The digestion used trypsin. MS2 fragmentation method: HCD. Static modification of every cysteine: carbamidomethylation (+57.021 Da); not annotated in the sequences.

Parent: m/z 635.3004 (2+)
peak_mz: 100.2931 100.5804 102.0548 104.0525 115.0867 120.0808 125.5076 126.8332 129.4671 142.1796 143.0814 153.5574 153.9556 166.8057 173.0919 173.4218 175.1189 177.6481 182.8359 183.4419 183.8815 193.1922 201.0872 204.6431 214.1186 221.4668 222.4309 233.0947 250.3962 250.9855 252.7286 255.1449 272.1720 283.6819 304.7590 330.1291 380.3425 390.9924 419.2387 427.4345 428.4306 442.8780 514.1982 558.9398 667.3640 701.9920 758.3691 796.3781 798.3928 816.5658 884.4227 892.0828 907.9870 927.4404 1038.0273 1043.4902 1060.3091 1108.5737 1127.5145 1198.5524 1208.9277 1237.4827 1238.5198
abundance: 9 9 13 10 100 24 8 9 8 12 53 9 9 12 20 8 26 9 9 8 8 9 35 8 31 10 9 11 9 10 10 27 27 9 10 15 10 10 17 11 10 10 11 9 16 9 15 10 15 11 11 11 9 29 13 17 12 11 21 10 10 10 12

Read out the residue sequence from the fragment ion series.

The precursor at m/z 635.3004, charge 2+, has a neutral mass of 1268.586 Da.

Series: y; read from: C-terminus; start: water plus a proton (19.018):
y1 175.1189: +156.1011 = R
y2 272.1720: +97.0531 = P
y3 419.2387: +147.0667 = F
y? 798.3928: +379.1541 = a gap, left open
y? 927.4404: +129.0476 = E
y? 1127.5145: +200.0741 = a gap that fits A + E (order open)
MH+ exceeds the last y ion by 142.08, corresponding to maybe A + A

b series, read from the N-terminus, starting from a proton (1.007):
b? 143.0814: +142.0741 = maybe A + A
b? 214.1186: +71.0372 = A

b 214.1186 plus y 927.4404 differs from the neutral mass plus two protons by 129.04 = E

What the steps support is [gap 142.0741]AEE[gap 379.1541]FPR; they leave the rest open.

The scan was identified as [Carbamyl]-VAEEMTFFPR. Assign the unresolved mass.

142.0741 Da is [Carbamyl]-V, whose residues add up to 142.074.
379.1541 Da is MTF, whose residues add up to 379.157.
The peptide's calculated mass is 1268.586 Da.

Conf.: 99%
Peak annotations: Imm-E 102.0548, Imm-M 104.0525, a1+ 115.0867, Imm-F 120.0808, b1+ 143.0814, internal AE-CO 173.0919, y1+ 175.1189, internal AE 201.0872, b2+ 214.1186, internal MT 233.0947, y2-NH3+ 255.1449, y2+ 272.1720, internal AEE 330.1291, y3+ 419.2387, y6+ 798.3928, y7+ 927.4404, y9+ 1127.5145